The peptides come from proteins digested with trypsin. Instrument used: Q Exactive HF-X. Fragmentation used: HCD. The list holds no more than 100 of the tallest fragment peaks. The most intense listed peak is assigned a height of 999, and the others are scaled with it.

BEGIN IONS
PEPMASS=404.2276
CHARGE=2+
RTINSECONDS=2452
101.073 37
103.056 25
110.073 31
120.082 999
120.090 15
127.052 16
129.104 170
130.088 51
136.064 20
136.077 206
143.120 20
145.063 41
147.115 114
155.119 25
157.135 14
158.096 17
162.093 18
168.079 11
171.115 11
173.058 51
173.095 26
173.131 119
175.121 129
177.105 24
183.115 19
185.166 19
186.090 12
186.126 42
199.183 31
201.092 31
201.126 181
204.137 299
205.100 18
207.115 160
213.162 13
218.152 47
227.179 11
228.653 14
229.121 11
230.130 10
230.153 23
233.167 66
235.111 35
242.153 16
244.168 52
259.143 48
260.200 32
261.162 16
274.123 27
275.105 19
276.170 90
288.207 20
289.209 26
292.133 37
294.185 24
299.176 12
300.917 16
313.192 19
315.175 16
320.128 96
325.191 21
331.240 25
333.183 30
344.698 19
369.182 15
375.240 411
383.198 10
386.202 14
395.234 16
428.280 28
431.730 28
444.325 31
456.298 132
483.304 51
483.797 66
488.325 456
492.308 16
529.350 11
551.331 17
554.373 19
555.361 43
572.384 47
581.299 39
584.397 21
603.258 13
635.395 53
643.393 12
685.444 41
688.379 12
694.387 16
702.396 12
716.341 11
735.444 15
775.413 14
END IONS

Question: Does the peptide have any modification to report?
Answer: No modifications to list.

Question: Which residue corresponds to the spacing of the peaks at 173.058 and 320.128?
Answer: A residue mass of 147.068, that of phenylalanine (F), matches the observed gap of 147.070.

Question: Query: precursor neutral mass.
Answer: Applying (m/z − 1.00728) × 2 yields 806.441 Da.

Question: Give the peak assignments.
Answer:
120.082 imm F
145.063 a(2)
158.096 y(1)-NH3
173.058 b(2)
173.131 internal-VT-CO
175.121 y(1)
177.105 internal-GF-CO
183.115 internal-VT-H2O
185.166 internal-IV-CO
201.126 internal-VT
205.100 internal-GF
213.162 internal-IV
233.167 internal-FI-CO
259.143 y(2)-NH3
261.162 internal-FI
276.170 y(2)
292.133 a(3)
320.128 b(3)
375.240 y(3)
488.325 y(4)
635.395 y(5)

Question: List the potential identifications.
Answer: DGFIVTR [99%]
Likely also present: AYQLALK (2+), giving y(1) 147.115, b(2) 235.111, y(2) 260.200, y(3) 331.240, y(4) 444.325, y(5) 572.384, y(6) 735.444